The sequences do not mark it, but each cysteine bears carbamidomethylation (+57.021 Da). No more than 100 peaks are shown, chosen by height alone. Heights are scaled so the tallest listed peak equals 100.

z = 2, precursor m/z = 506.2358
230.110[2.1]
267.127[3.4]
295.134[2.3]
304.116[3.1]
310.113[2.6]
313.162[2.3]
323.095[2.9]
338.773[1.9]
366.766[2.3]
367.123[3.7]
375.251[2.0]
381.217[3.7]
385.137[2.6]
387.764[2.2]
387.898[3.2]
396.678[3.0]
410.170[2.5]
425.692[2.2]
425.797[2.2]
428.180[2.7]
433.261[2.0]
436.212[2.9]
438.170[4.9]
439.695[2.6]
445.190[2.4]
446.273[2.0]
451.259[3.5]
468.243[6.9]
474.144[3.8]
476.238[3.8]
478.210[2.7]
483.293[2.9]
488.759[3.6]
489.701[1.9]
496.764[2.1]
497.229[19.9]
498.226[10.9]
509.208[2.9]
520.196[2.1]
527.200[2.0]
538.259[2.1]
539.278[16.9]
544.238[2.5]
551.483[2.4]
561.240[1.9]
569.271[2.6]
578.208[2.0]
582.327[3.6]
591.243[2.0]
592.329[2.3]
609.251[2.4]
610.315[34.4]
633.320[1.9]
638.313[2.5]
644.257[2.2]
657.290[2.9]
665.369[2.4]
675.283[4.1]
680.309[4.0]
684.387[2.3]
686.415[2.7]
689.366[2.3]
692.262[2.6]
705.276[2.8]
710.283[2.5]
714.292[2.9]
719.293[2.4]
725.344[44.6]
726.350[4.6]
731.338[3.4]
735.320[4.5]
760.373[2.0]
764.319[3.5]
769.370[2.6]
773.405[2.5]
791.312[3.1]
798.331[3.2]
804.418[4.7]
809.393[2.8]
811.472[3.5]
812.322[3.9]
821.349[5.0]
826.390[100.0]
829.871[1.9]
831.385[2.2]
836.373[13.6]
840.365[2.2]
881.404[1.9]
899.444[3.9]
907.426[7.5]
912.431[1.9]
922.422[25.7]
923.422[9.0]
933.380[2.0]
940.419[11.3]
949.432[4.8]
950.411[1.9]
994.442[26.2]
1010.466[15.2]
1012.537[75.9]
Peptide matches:
  ANTDAASYAK, near certain
Modified residues: none
Calculated monoisotopic mass: 1010.4669 Da
Precursor mass error: -9.7 ppm
Matched intensity: 43%
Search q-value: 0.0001
Organism: Periconia digitata
Peptide ends: one end was not made by the enzyme
Peaks accounted for: 381.217 [y(3)], 385.137 [b(4)-17], 468.243 [y(4)], 497.229 [precursor-18^2+], 527.200 [b(6)-17], 539.278 [y(5)], 544.238 [b(6)], 610.315 [y(6)], 725.344 [y(7)], 726.350 [y(7) isotope], 826.390 [y(8)], 922.422 [y(9)-18], 923.422 [y(9)-18 isotope], 940.419 [y(9)]

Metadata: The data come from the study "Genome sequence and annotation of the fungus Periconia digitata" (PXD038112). Origin (species): Periconia digitata. Conditions of this sample: strain: Y3 (CNCM I-4278); material: mycelium. The sample was digested using trypsin. Spectrometer: timsTOF Pro.